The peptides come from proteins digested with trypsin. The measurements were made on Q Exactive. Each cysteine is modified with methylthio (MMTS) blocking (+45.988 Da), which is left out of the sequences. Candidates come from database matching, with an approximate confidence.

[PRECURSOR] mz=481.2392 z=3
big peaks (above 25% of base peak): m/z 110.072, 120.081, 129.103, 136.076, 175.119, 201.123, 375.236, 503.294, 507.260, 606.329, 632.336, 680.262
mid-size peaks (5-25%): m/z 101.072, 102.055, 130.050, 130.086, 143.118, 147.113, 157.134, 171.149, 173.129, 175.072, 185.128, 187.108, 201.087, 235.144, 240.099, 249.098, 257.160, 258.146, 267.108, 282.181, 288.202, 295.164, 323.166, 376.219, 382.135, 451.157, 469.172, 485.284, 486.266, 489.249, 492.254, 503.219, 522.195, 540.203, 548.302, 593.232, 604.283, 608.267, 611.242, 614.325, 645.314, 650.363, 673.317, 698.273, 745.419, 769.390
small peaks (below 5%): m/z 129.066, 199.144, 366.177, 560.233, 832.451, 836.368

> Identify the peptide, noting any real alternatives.
DSGKDGLYVMTQK
P(correct): 99%
Other possibilities: nothing close

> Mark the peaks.
101.072 is imm. Q, 129.103 is y(1)-18, 130.086 is y(1)-17, 136.076 is imm. Y, 147.113 is y(1), 175.072 is a(2), 257.160 is y(2)-18, 258.146 is y(2)-17, 376.219 is y(3), 489.249 is y(4)-18, 507.260 is y(4), 560.233 is b(6), 606.329 is y(5), 673.317 is b(7), 769.390 is y(6)
Further peaks fit a co-eluting peptide: EHDSAASLEQSLR, charge 3, m/z 481.57; its peaks: 175.119 is y(1), 267.108 is b(2), 288.202 is y(2), 375.236 is y(3), 382.135 is b(3), 469.172 is b(4), 503.294 is y(4), 540.203 is b(5), 611.242 is b(6), 632.336 is y(5), 698.273 is b(7), 745.419 is y(6), 832.451 is y(7)